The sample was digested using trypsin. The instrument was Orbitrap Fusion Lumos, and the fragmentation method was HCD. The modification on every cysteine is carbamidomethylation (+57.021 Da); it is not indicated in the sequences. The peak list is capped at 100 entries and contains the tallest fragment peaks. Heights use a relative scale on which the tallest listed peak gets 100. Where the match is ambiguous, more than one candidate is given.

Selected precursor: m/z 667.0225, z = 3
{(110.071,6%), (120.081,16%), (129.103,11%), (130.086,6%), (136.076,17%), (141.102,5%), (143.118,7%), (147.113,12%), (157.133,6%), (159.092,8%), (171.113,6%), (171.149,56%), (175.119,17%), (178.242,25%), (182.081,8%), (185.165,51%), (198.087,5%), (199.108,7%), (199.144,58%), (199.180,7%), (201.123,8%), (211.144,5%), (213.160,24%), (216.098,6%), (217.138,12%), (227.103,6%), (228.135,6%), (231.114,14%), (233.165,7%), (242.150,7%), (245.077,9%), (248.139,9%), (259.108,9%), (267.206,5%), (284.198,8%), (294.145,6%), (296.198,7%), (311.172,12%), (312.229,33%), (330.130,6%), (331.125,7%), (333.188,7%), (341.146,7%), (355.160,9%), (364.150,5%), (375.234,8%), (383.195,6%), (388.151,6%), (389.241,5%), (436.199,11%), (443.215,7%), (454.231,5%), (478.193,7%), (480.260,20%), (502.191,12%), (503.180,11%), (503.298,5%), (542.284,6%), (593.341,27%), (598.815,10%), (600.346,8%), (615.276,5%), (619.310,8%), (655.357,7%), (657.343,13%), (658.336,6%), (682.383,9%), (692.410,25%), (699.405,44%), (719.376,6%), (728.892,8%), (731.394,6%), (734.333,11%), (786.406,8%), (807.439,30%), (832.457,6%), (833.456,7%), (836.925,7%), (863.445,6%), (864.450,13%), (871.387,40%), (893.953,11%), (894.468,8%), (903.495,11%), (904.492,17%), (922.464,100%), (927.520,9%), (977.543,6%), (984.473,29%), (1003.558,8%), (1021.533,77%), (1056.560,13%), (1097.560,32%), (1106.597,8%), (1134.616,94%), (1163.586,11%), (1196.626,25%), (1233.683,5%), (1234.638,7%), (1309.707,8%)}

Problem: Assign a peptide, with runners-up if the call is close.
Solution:
- VLNTDFIVLIHDEDTVR | 0.99

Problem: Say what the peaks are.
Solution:
immonium H: 110.071
immonium F: 120.081
y1: 175.119
a2: 185.165
b2: 213.160
int NTD: 331.125
int TDF: 364.150
y3: 375.234
y7^2: 436.199
int NTDF: 478.193
y10^2: 598.815
y5: 619.310
y11^2: 655.357
y12^2: 728.892
y6: 734.333
y13^2: 786.406
y14^2: 836.925
b15^2: 863.445
y7: 871.387
y15^2: 893.953
y8: 984.473
y9: 1097.560
y10: 1196.626
y11: 1309.707